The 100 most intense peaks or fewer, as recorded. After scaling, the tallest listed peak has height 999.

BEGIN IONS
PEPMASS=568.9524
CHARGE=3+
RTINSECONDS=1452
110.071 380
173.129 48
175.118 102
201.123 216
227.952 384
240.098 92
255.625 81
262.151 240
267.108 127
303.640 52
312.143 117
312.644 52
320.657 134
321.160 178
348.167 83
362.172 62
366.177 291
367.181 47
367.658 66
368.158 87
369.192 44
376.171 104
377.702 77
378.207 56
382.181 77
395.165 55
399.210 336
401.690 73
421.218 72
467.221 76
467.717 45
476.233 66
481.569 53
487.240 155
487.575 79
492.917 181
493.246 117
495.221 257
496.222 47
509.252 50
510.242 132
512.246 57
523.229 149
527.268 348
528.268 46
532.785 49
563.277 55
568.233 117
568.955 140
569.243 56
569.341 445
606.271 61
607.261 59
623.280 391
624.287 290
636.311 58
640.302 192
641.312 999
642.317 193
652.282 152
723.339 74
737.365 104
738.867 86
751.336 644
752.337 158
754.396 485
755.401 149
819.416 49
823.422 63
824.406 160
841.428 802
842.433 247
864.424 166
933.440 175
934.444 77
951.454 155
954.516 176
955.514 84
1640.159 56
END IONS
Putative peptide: DLHEQQLSLNQHSR
Confidence: 99%
Modifications: none; Formula: C70H113N25O25; Calculated monoisotopic mass: 1703.8339 Da; Precursor mass error: +0.8 ppm; Bond coverage: 12 of 13; Observed mass: 1703.835 Da; Specificity: one end was not made by the enzyme
Identified fragments:
y5	641.312
y7	841.428
b6	751.336
y6	754.396
b5	623.280
H immonium	110.071
y4	527.268
y3	399.210
b3	366.177
b5 13C	624.287
b4	495.221
y7 13C	842.433
y2	262.151
a2	201.123
y5 13C	642.317
y12 3+	492.917
y5 2+	321.160
y8	954.516
b8-H2O	933.440
b7	864.424
y7-NH3	824.406
b6 13C	752.337
b8	951.454
internal HEQQ	523.229
y6 13C	755.401
precursor 3+	568.955
y4-NH3	510.242
internal HE	267.108
y12 3+ 13C	493.246
b5 2+	312.143
b6 2+	376.171
y6-NH3	737.365
y1	175.118
y12 2+	738.867
y8 13C	955.514
b3-H2O	348.167
y4-NH3 2+	255.625
b8-H2O 13C	934.444
y3-NH3	382.181
y6 2+	377.702
b8-H2O 2+	467.221
a6	723.339
y7 2+	421.218
b6-NH3 2+	367.658
b8 2+	476.233
y7-H2O	823.422
y6 2+ 13C	378.207
internal HEQ	395.165
precursor-NH3 3+	563.277
b5 2+ 13C	312.644
y9-H2O 2+	532.785
b3 13C	367.181
b4 13C	496.222
y4 13C	528.268
b8-NH3 2+	467.717
y6-NH3 2+	369.192

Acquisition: Species listed for the study: Mus musculus and Heterocephalus glaber. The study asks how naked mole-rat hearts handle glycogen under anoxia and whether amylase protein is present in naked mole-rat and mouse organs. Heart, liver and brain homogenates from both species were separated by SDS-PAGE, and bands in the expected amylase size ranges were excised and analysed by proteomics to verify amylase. Conditions of this sample: extract: in-gel tryptic digest. Proteins were cut into peptides with trypsin. Spectra were acquired by HCD fragmentation; the instrument was Orbitrap Exploris 480.